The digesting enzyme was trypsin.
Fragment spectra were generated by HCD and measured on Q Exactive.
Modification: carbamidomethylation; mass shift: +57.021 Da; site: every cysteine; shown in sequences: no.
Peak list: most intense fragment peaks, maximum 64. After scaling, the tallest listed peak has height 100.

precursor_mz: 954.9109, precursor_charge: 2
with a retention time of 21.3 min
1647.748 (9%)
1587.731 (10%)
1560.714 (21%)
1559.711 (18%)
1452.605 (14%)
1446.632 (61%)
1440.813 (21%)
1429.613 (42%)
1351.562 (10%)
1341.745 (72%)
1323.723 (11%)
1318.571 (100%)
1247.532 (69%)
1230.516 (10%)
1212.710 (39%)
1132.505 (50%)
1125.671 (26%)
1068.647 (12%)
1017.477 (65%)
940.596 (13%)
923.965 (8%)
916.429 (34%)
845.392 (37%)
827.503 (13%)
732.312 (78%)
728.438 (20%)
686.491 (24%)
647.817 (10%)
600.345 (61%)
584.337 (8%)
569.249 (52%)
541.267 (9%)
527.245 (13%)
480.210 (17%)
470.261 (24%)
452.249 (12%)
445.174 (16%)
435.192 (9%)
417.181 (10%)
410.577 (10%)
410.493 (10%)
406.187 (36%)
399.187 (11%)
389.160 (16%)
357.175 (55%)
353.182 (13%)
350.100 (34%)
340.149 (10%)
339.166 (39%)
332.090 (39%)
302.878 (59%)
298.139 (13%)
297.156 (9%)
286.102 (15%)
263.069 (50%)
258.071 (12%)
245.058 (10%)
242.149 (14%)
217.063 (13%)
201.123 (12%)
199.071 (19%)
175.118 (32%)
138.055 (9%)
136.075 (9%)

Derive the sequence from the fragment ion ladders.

Given a precursor m/z of 954.9109 and a charge of 2+, the neutral mass equals 1907.807 Da.

In the y series, reading runs from the C-terminus and begins at water plus a proton (19.018):
y1 175.118: +156.100 = R
y3 406.187: +231.069 = a gap that fits A + C(+57.02) (order open)
y4 569.249: +163.062 = Y
y5 732.312: +163.063 = Y
y6 845.392: +113.080 = L/I
y7 916.429: +71.037 = A
y8 1017.477: +101.048 = T
y9 1132.505: +115.028 = D
y10 1247.532: +115.027 = D
y11 1318.571: +71.039 = A
y12 1446.632: +128.061 = Q
y13 1559.711: +113.079 = L/I
Difference between MH+ and the last y ion: 349.10 = an unread stretch

For the b series, read from the N-terminus and start from a proton (1.007):
b2 263.069: +262.062 = a gap that fits D + M(+15.99), or M + M (order open)
b3 350.100: +87.031 = S

Putting the steps together: [262.062]SLQADDTALYY[231.069]R. This is not a full sequence. Mass does not tell L from I, so L stands for either.

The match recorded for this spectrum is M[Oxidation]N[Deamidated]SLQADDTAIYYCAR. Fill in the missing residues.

262.062: M[Oxidation]N[Deamidated], 262.062 by calculation
231.069: C[Carbamidomethyl]A, 231.068 by calculation
Its calculated mass is 1907.803 Da, and the precursor gives 1907.807.

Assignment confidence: 99%
Explained peaks: Imm-Y = 136.08 | y1 = 175.12 | b2-CH4SO = 199.07 | internal SL = 201.12 | internal LQ = 242.15 | b2-H2O = 245.06 | b2 = 263.07 | b3-CH4SO = 286.10 | b3-H2O = 332.09 | b3 = 350.10 | y3-NH3 = 389.16 | b4-CH4SO = 399.19 | y3 = 406.19 | b4-H2O = 445.17 | b5-CH4SO = 527.25 | y4 = 569.25 | y5 = 732.31 | y6 = 845.39 | y7 = 916.43 | y8 = 1017.48 | y9 = 1132.51 | y10-NH3 = 1230.52 | y10 = 1247.53 | y11 = 1318.57 | y12-NH3 = 1429.61 | y12 = 1446.63 | y13 = 1559.71 | y13+i = 1560.71